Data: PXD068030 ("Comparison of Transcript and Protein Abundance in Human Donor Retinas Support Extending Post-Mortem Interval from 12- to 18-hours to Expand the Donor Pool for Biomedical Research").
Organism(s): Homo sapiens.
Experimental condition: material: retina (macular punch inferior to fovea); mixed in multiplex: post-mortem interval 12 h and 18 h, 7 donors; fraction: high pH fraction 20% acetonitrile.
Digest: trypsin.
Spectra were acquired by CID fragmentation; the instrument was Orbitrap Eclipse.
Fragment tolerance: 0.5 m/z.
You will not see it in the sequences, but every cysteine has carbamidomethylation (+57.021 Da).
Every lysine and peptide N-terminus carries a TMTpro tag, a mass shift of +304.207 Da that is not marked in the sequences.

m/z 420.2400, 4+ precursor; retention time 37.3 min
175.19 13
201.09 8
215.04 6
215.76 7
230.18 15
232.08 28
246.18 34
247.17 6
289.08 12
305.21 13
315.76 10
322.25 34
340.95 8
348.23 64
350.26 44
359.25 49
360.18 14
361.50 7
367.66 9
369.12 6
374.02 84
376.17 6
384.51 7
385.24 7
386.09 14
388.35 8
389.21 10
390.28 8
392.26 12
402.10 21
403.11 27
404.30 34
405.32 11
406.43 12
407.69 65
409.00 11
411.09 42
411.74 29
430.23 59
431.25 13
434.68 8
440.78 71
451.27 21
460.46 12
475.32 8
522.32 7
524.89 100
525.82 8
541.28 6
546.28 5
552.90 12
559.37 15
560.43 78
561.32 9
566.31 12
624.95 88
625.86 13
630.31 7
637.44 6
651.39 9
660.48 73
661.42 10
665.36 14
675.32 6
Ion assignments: 524.89 b7++, 624.95 b9++, 374.02 b8+++, 560.43 b8++, 660.48 b10++, 440.78 b10+++, 430.23 y4, 359.25 y3, 350.26 b7+++, 246.18 y2, 404.30 b1, 451.27 b6-H2O++, 559.37 y5, 360.18 y3 M+1, 431.25 y4 M+1, 175.19 y1, 552.90 y10++, 460.46 b6++, 405.32 b1 M+1, 315.76 y6++, 651.39 b10-H2O++, 475.32 b2, 215.76 y4++, 630.31 y6, 541.28 y5-H2O
Candidates:
- VAVHHAEAEALAR - 0.99
Formula: C67[13C]7H121N21[15N]2O21
Monoisotopic mass: 1676.9283 Da
Explained intensity: 60%
Cleavages seen: 10 of 12
Precursor neutral mass: 1676.931 Da